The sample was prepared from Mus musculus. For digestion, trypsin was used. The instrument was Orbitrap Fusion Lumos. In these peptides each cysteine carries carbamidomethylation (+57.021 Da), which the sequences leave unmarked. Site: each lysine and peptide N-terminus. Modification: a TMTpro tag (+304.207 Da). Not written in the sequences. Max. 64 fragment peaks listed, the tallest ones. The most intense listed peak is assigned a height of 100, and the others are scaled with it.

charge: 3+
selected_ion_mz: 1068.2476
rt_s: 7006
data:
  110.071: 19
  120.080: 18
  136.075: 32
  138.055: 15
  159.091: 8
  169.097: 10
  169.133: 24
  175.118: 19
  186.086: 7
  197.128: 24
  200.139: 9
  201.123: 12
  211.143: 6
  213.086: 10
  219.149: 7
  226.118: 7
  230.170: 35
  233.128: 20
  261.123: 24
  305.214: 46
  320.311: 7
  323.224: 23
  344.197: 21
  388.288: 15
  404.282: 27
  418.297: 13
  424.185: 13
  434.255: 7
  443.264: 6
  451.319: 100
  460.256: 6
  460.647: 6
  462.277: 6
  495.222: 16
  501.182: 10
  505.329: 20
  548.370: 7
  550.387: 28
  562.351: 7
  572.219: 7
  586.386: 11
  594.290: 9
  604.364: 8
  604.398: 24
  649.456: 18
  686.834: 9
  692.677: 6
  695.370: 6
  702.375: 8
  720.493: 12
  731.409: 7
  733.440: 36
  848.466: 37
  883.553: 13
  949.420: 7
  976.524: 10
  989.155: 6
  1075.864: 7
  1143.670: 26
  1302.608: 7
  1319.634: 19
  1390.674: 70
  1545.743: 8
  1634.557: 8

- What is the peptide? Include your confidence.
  {"VTVEDQNDNAPVFVNLPYYAVVK": "99%"}

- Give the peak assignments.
  120.080 F immonium, 136.075 Y immonium, 169.097 int(AP), 169.133 int(PV-CO), 186.086 int(NA), 197.128 int(PV), 201.123 int(TV), 211.143 int(LP), 233.128 int(PY-CO), 261.123 int(PY), 305.214 tag ion, 344.197 int(PVF), 404.282 b1, 424.185 int(PYY), 443.264 int(PVFV), 451.319 y1, 460.256 int(VFVN), 495.222 int(PYYA), 505.329 b2, 550.387 y2, 586.386 b3-H2O, 594.290 int(PYYAV), 604.398 b3, 649.456 y3, 720.493 y4, 733.440 b4, 848.466 b5, 883.553 y5, 976.524 b6, 1143.670 y7, 1302.608 b9-NH3, 1319.634 b9, 1390.674 b10

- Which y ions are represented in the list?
  y1, y2, y3, y4, y5 and y7.

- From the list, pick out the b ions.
  b1, b2, b3, b4, b5, b6, b9 and b10.

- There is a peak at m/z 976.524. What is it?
  The annotation at m/z 976.524 is b6, which stands for the first 6 residues (VTVEDQ), charge 1+.